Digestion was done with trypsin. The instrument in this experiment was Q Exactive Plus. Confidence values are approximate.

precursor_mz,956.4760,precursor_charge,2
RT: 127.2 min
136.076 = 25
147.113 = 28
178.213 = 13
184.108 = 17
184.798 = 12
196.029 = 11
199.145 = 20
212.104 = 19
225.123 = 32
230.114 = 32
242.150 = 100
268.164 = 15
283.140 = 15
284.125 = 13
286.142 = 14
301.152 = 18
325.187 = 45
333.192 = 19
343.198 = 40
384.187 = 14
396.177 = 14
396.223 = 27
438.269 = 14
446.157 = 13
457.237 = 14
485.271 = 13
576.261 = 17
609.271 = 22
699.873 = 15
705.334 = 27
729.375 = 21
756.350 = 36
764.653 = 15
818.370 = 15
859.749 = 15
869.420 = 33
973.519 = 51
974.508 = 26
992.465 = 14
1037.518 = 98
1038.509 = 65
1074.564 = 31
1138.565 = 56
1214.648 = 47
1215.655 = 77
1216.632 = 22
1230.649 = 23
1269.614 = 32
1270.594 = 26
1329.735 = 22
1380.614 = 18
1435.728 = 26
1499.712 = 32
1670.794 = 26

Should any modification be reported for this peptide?
Yes, the peptide bears oxidation on M13.

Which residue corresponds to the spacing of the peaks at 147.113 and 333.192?
The observed gap, 186.079, agrees with the residue mass of tryptophan (W), 186.079.

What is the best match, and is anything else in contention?
LQTATQMTPALFM[Oxidation]EWK, 90%

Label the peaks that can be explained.
147.113 -> y1, 212.104 -> internal QT-H2O, 225.123 -> b2-NH3, 230.114 -> internal QT, 242.150 -> b2, 283.140 -> internal QTA-H2O, 301.152 -> internal QTA, 325.187 -> b3-H2O, 333.192 -> y2, 343.198 -> b3, 396.223 -> b4-H2O, 609.271 -> y4, 705.334 -> internal PALFM[Oxidation]E, 756.350 -> y5, 869.420 -> y6, 973.519 -> y8-CH4SO, 1037.518 -> y8, 1074.564 -> y9-CH4SO, 1138.565 -> y9, 1269.614 -> y10, 1670.794 -> y14